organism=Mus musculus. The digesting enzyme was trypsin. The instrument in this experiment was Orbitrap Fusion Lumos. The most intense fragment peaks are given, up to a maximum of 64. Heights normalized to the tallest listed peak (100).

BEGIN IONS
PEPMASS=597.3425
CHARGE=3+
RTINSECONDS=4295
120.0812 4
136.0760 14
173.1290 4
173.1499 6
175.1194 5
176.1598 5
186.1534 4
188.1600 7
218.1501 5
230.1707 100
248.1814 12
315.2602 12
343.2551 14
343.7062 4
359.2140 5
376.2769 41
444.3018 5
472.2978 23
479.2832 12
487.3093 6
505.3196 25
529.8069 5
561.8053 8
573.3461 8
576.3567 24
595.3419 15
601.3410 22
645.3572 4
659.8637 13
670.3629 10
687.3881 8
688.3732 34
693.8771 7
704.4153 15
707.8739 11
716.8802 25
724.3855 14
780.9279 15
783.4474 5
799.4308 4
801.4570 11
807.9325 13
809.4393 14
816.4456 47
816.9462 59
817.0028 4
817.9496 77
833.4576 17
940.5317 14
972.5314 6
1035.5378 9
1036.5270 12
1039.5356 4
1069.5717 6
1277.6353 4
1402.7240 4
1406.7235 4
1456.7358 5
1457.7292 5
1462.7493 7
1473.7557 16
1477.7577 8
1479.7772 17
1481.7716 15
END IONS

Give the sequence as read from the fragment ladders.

Neutral mass 1789.006 Da (precursor m/z 597.3425, 3+).

y ions, from the C-terminus, starting at water plus a proton (19.018):
y1 376.2769: +357.2591 = K(+229.16)
y2 505.3196: +129.0427 = E
y3 576.3567: +71.0371 = A
y4 704.4153: +128.0586 = Q
y5 833.4576: +129.0423 = E
Remainder from the last y ion to MH+: 956.56 = a stretch of undetermined residues

b series, reading in from the N-terminus, initial value a proton (1.007):
b1 343.2551: +342.2478 = L/I with the terminal +229.16
b2 472.2978: +129.0427 = E
b3 601.3410: +129.0432 = E
b4 688.3732: +87.0322 = S
b5 801.4570: +113.0838 = L/I

Given the precursor mass, the b ion at 801.4570 and the y ion at 833.4576 break bonds that are 156.11 apart: R

The peptide assignment is (tmt)-LEESLREQAEK(tmt), for which the calculated mass is 1788.999 Da. Note that the steps do not separate L from I.

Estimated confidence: confident
Identified fragments:
mz,ion
376.28,y1
505.32,y2
576.36,y3
704.42,y4
833.46,y5
595.34,y8^2
659.86,y9^2
724.39,y10^2
343.26,b1
472.30,b2
601.34,b3
688.37,b4
801.46,b5
479.28,b6^2
707.87,b10^2
487.31,y2-H2O
687.39,y4-NH3
343.71,y4-H2O^2
972.53,y6-NH3
670.36,b4-H2O
783.45,b5-H2O
940.53,b6-NH3
1069.57,b7-NH3
315.26,a1
444.30,a2
573.35,a3
230.17,cleaved tag